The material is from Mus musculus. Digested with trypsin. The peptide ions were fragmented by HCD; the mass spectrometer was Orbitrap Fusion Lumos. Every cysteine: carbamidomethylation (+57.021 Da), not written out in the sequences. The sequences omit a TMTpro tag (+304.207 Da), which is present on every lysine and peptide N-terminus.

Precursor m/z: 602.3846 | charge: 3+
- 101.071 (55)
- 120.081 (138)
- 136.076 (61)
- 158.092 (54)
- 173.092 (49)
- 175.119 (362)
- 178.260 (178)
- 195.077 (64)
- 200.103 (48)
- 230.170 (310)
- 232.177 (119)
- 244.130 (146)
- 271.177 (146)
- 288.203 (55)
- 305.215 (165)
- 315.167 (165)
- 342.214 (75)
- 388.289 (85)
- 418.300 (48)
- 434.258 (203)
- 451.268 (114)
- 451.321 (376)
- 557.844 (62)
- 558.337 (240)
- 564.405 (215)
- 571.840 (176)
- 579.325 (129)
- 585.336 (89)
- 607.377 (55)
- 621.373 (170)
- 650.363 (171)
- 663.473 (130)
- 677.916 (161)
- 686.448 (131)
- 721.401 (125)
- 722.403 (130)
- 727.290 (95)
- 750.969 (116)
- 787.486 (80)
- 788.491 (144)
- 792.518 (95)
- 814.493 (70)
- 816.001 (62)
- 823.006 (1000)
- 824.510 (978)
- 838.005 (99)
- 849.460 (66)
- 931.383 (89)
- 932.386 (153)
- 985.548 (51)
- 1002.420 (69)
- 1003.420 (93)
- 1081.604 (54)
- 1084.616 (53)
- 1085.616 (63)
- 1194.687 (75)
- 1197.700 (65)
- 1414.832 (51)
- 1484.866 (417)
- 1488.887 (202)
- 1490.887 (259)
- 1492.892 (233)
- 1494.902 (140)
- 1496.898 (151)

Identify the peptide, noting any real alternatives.
EFKEVLK (confidence 99%)

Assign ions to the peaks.
120.08: F immonium
305.22: cleaved tag
434.26: b1
451.32: y1
564.41: y2
571.84: b4++
621.37: b5++
663.47: y3
677.92: b6++
686.45: y6++
792.52: y4

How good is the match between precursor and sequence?
Since the calculated m/z is 602.3833, the error works out to +2.2 ppm.

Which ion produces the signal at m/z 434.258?
Ion: b1. m/z: 434.258. Corresponds to the first residue (E), charge 1+.